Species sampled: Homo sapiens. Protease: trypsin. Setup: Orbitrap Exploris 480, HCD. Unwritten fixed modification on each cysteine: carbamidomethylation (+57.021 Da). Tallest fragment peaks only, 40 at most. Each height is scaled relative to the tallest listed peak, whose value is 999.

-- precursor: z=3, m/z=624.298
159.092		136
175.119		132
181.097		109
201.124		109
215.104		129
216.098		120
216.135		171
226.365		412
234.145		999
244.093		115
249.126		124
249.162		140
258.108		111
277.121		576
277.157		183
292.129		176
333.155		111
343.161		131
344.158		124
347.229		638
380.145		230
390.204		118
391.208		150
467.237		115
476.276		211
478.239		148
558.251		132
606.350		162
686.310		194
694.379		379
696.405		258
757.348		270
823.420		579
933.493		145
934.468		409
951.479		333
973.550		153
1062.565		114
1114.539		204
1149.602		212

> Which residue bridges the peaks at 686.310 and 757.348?
Between the peaks lies a gap of 71.038, matching alanine (A), for which the residue mass is 71.037.

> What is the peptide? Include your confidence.
VDQSQQAYQEAFEISK (0.99)

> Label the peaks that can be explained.
y2 at 234.145, y3 at 347.229, y7 at 823.420, FE internal at 277.121, y6 at 694.379, y8 at 951.479, b7 at 757.348, y4 at 476.276, y9 at 1114.539, b6 at 686.310, YQ internal at 292.129, y2-H2O at 216.135, b5 at 558.251, b3 at 343.161, b2 at 215.104, QSQ internal at 344.158, FE-CO internal at 249.126, QS internal at 216.098, FEI internal at 390.204, y8-H2O(2+) at 467.237, DQ internal at 244.093, QE internal at 258.108, IS internal at 201.124

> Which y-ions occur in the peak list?
y2, y3, y4, y6, y7, y8 and y9.

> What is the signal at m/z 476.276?
The signal at m/z 476.276 is annotated y4: the last 4 residues (EISK), charge 1+.